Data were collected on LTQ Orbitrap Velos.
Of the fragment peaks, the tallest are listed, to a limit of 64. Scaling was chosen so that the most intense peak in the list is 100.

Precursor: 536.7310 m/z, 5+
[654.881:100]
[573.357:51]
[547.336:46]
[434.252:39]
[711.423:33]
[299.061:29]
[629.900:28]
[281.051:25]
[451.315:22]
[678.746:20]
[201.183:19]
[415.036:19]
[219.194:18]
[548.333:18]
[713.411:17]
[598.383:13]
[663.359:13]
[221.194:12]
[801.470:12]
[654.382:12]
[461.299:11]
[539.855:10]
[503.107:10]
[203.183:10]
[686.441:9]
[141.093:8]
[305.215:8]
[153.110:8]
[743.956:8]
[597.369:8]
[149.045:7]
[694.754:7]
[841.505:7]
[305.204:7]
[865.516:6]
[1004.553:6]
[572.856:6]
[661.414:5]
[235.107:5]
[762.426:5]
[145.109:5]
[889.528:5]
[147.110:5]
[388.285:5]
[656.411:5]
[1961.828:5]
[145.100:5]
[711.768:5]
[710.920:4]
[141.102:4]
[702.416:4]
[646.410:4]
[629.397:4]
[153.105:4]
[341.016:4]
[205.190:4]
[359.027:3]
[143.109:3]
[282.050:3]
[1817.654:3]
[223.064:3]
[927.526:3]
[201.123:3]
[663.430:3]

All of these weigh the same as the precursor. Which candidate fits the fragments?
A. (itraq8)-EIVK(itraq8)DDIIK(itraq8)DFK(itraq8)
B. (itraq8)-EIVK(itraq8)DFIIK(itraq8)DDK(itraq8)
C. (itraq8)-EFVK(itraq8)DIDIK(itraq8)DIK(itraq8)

Best fit: A
Count the b and y ions that match: 19 for A, 10 for B and 2 for C.

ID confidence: 0.99
What each peak is: 654.881 = b6++; 573.357 = y4++; 547.336 = b2; 434.252 = b1; 711.423 = b7++; 629.900 = y5++; 451.315 = y1; 678.746 = y9+++; 548.333 = internal K(itraq8)D; 713.411 = y3; 598.383 = y2; 663.359 = internal K(itraq8)DD; 801.470 = y8++; 539.855 = b4++; 686.441 = y6++; 305.215 = tag ion; 743.956 = y7++; 597.369 = b5++; 694.754 = b10+++; 661.414 = internal IK(itraq8)D; 762.426 = internal VK(itraq8)DD; 656.411 = b9+++; 711.768 = y10+++; 702.416 = b7-H2O++; 646.410 = b3